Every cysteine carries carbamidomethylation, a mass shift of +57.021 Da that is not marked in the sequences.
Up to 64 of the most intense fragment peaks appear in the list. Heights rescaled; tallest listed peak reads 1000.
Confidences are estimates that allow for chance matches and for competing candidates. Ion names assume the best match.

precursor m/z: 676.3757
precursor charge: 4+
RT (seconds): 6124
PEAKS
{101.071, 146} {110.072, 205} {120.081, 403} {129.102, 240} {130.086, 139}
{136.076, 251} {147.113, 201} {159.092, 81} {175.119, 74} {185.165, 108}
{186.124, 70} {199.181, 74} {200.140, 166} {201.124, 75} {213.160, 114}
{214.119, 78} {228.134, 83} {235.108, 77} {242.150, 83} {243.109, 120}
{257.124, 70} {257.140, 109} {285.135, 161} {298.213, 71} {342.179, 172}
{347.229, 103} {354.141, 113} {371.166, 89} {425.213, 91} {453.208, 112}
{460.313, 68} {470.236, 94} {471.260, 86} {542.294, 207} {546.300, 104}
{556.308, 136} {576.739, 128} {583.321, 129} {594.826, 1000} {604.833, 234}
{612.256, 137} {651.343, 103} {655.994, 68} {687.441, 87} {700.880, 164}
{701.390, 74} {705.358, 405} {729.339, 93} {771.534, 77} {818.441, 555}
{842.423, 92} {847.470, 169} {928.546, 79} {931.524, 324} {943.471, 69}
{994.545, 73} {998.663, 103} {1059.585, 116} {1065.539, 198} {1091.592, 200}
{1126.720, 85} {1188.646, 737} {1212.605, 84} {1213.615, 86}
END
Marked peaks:
101.071 immonium Q
120.081 immonium F
129.102 y1-H2O
130.086 y1-NH3
136.076 immonium Y
147.113 y1
185.165 int(VI-CO)
186.124 int(NV-CO)
200.140 int(QV-CO)
201.124 int(TV)
213.160 int(VI)
214.119 int(NV)
228.134 int(QV)
235.108 int(AY)
242.150 int(IQ)
243.109 int(QN)
257.124 int(QQ)
342.179 int(QNV)
347.229 y3
371.166 int(QQN)
460.313 y4
470.236 int(QQNV)
471.260 b4
542.294 b5
546.300 y9^2+
594.826 y10^2+
651.343 b11^2+
687.441 y6
700.880 b12^2+
705.358 b6
729.339 int(PPFCNL)
818.441 b7
847.470 y7
931.524 b8
994.545 y8
1059.585 b9
1091.592 y9
1188.646 y10
Potential peptides: {"KDQVAYLIQQNVIPPFCNLLTVK isolated at M+1": "fairly high"}
Mods: only the fixed ones
Calculated mass: 2700.4673 Da
Intensity explained: 72%
Bond coverage: 16 of 22
Protein match: Importin subunit alpha-3 (KPNA4, O00629)
Organism: Homo sapiens
Measured neutral mass: 2701.474 Da (M+1 peak)

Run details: The analysed material came from Homo sapiens. Conditions of this sample: material: bladder tissue; method: LC-MS/MS, Q Exactive HF. The enzyme used for digestion was trypsin. Acquired with HCD fragmentation.